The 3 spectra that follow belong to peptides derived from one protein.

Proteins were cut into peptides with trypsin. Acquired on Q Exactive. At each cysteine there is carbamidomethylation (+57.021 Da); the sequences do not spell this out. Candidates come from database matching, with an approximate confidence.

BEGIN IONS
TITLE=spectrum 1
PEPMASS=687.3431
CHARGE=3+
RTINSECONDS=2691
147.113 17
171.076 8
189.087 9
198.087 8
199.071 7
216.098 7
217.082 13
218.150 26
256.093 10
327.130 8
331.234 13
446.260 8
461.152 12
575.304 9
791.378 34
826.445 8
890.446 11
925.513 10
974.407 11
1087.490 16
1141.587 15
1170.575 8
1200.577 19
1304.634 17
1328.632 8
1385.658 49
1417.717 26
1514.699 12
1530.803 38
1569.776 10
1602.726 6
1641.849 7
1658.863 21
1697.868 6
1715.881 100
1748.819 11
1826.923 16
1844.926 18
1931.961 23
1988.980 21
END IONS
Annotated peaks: y1 +K 147.113; y2 +A 218.150; y3 +I 331.234; y4 +D 446.260; y5 +E 575.304; y7 +SE 791.378; y8 +V 890.446; y11 +REE 1304.634; y12 +L 1417.717; y13 +L 1530.803; y14 +Q 1658.863; y15 +G 1715.881; y16 +E 1844.926; y17 +S 1931.961; y18 +G 1988.980; b3 +AGS 216.098; b11 1170.575; y15-18 1697.868; y16-18 1826.923; b3-18 198.087; b4-18 327.130; internal SE-28 189.087; internal SE-18 199.071; internal SE 217.082; internal SEED 461.152
Peptide: AGSEGQLLREEVSEEDIAK - high, 99%

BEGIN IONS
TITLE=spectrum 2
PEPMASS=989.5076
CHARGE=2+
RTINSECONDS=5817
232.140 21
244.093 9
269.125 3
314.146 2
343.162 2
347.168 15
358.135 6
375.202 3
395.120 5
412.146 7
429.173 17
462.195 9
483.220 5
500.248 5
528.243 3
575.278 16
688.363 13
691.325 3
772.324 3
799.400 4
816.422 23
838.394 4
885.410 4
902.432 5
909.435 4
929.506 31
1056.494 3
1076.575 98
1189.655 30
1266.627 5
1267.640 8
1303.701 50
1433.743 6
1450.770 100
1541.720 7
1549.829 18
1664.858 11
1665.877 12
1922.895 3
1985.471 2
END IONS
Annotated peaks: y2 +GR 232.140; y3 +D 347.168; y4 +D 462.195; y5 +L 575.278; y6 +I 688.363; y7 +Q 816.422; y8 +L 929.506; y9 +F 1076.575; y10 +I 1189.655; y11 +N 1303.701; y12 +F 1450.770; y13 +V 1549.829; y14 +D 1664.858; b3 +ANQ 314.146; b4 +D 429.173; b5 +V 528.243; b8 +FNI 902.432; y7-17 799.400; y12-17 1433.743; b4-17 412.146; b7-17 772.324; b8-17 885.410; a5 500.248; internal QD 244.093; internal QDV 343.162; internal NQD 358.135; internal FNI 375.202
Peptide: ANQDVFNIFLQILDDGR - high, 99%

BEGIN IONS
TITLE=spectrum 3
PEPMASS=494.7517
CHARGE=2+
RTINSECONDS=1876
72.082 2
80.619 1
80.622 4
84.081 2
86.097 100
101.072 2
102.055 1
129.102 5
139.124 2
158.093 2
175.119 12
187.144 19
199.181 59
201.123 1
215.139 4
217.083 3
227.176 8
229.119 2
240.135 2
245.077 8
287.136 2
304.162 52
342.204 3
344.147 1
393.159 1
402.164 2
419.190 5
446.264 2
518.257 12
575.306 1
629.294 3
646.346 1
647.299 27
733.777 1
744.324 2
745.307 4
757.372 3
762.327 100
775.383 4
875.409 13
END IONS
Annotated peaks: y1 +R 175.119; y2 +E 304.162; y3 +D 419.190; y4 +V 518.257; y5 +E 647.299; y6 +D 762.327; y7 +I 875.409; b2 +LI 227.176; b3 +D 342.204; y1-17 158.093; y2-17 287.136; y3-17 402.164; y5-18 629.294; y6-17 745.307; a2 199.181; internal ID-28 201.123; internal DE-28 217.083; internal ID 229.119; internal DE 245.077; internal DEV 344.147; immonium V 72.082; immonium L/I 86.097; immonium E 102.055
Peptide: LIDEVDER - high, 99%

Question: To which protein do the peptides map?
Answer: Chaperone protein ClpB (clpB, A0AAE6ITN5, Treponema phagedenis).

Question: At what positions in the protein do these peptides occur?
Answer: LIDEVDER (60-67), AGSEGQLLREEVSEEDIAK (524-542), ANQDVFNIFLQILDDGR (686-702).

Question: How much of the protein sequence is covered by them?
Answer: They cover 5% of the protein, 44 of its 860 residues.